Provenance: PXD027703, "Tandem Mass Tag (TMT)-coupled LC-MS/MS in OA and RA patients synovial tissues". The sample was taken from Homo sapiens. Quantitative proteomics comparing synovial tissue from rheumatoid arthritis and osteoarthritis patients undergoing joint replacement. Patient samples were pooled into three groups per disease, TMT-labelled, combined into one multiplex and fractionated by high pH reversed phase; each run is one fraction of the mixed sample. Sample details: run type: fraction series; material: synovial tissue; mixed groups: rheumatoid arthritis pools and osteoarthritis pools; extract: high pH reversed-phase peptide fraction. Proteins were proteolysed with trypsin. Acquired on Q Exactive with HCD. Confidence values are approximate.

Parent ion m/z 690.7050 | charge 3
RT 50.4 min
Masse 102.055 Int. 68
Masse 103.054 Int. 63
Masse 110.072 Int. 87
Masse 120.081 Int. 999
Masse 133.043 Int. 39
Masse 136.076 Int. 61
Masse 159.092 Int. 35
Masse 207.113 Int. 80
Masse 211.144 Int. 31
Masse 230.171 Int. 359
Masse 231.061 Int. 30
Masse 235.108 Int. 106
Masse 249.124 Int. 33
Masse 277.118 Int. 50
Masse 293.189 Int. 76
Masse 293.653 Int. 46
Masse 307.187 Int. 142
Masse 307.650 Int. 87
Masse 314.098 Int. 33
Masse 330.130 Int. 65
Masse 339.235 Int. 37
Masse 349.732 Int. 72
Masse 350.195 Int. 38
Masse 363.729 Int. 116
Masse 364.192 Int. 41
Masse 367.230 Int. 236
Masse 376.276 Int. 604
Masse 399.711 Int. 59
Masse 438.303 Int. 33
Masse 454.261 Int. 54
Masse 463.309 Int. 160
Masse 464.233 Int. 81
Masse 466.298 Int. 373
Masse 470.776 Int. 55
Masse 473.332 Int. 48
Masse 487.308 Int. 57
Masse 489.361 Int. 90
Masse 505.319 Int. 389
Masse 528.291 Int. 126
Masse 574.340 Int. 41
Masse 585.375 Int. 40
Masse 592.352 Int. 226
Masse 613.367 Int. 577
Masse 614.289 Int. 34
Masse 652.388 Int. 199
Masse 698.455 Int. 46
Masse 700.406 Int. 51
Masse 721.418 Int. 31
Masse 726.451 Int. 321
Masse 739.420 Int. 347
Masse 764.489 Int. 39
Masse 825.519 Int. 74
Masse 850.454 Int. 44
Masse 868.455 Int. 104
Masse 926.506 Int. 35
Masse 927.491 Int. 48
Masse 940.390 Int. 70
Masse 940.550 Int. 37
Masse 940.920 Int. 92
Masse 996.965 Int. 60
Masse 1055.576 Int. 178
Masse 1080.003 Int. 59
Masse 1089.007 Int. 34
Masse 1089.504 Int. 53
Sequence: [+229.1629]-HVFIVDDFESFEK[+229.1629], 0.99
Modified residues: a TMT 6/10/11-plex tag on the N-terminus and a TMT 6/10/11-plex tag on K13
Monoisotopic mass: 2069.0875 Da
Precursor error: +2.7 ppm
Bonds covered: 12 of 12
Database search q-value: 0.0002
Protein: Collagen alpha-1(XII) chain (COL12A1, Q99715)
Location: 2479-2491
Species: Homo sapiens
Ion assignments:
Masse 102.055 Int. 68 = immonium E
Masse 103.054 Int. 63 = unassigned
Masse 110.072 Int. 87 = immonium H
Masse 120.081 Int. 999 = immonium F
Masse 133.043 Int. 39 = unassigned
Masse 136.076 Int. 61 = unassigned
Masse 159.092 Int. 35 = unassigned
Masse 207.113 Int. 80 = internal SF-CO
Masse 211.144 Int. 31 = unassigned
Masse 230.171 Int. 359 = tag ion
Masse 231.061 Int. 30 = internal DD
Masse 235.108 Int. 106 = internal SF
Masse 249.124 Int. 33 = internal FE-CO
Masse 277.118 Int. 50 = internal FE
Masse 293.189 Int. 76 = unassigned
Masse 293.653 Int. 46 = unassigned
Masse 307.187 Int. 142 = b3++
Masse 307.650 Int. 87 = unassigned
Masse 314.098 Int. 33 = unassigned
Masse 330.130 Int. 65 = internal VDD
Masse 339.235 Int. 37 = a1
Masse 349.732 Int. 72 = unassigned
Masse 350.195 Int. 38 = unassigned
Masse 363.729 Int. 116 = b4++
Masse 364.192 Int. 41 = unassigned
Masse 367.230 Int. 236 = b1
Masse 376.276 Int. 604 = y1
Masse 399.711 Int. 59 = unassigned
Masse 438.303 Int. 33 = a2
Masse 454.261 Int. 54 = unassigned
Masse 463.309 Int. 160 = unassigned
Masse 464.233 Int. 81 = unassigned
Masse 466.298 Int. 373 = b2
Masse 470.776 Int. 55 = b6++
Masse 473.332 Int. 48 = unassigned
Masse 487.308 Int. 57 = y2-H2O
Masse 489.361 Int. 90 = unassigned
Masse 505.319 Int. 389 = y2
Masse 528.291 Int. 126 = b7++
Masse 574.340 Int. 41 = unassigned
Masse 585.375 Int. 40 = a3
Masse 592.352 Int. 226 = unassigned
Masse 613.367 Int. 577 = b3
Masse 614.289 Int. 34 = y8-H2O++
Masse 652.388 Int. 199 = y3
Masse 698.455 Int. 46 = a4
Masse 700.406 Int. 51 = unassigned
Masse 721.418 Int. 31 = unassigned
Masse 726.451 Int. 321 = b4
Masse 739.420 Int. 347 = y4
Masse 764.489 Int. 39 = unassigned
Masse 825.519 Int. 74 = b5
Masse 850.454 Int. 44 = y5-H2O
Masse 868.455 Int. 104 = y5
Masse 926.506 Int. 35 = unassigned
Masse 927.491 Int. 48 = unassigned
Masse 940.390 Int. 70 = unassigned
Masse 940.550 Int. 37 = b6
Masse 940.920 Int. 92 = unassigned
Masse 996.965 Int. 60 = unassigned
Masse 1055.576 Int. 178 = b7
Masse 1080.003 Int. 59 = unassigned
Masse 1089.007 Int. 34 = unassigned
Masse 1089.504 Int. 53 = unassigned